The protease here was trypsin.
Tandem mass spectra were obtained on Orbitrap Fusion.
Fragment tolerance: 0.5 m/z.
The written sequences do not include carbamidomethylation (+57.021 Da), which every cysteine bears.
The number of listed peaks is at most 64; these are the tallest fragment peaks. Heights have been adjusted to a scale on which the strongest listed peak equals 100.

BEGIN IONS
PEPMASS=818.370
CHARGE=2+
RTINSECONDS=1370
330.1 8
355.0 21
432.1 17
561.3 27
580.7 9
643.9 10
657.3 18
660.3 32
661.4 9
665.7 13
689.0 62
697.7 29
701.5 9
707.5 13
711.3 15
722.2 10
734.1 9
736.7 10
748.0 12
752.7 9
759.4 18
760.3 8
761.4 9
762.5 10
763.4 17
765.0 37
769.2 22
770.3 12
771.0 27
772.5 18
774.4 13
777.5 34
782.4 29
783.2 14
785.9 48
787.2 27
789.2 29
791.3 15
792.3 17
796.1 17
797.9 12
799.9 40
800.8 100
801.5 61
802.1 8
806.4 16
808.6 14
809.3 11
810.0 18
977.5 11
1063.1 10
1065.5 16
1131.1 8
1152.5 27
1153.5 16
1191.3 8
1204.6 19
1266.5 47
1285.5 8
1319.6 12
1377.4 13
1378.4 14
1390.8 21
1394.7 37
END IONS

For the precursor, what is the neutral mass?
Multiplying (m/z − 1.00728) by 2 gives a neutral mass of 1634.725 Da.

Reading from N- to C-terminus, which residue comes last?
R (arginine).

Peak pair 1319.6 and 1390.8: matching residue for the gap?
The spacing of 71.2 matches alanine (A), whose residue mass is 71.0.

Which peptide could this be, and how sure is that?
IQQNSM(+15.99)EEVEDAAR [99%]

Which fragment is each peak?
432.1 is y4; 561.3 is y5; 660.3 is y6; 661.4 is y6+i; 689.0 is y12-H2O(2+); 809.3 is precursor-H2O(2+); 1065.5 is y9; 1152.5 is y10; 1153.5 is y10+i; 1204.6 is b10; 1266.5 is y11; 1319.6 is b11; 1390.8 is b12; 1394.7 is y12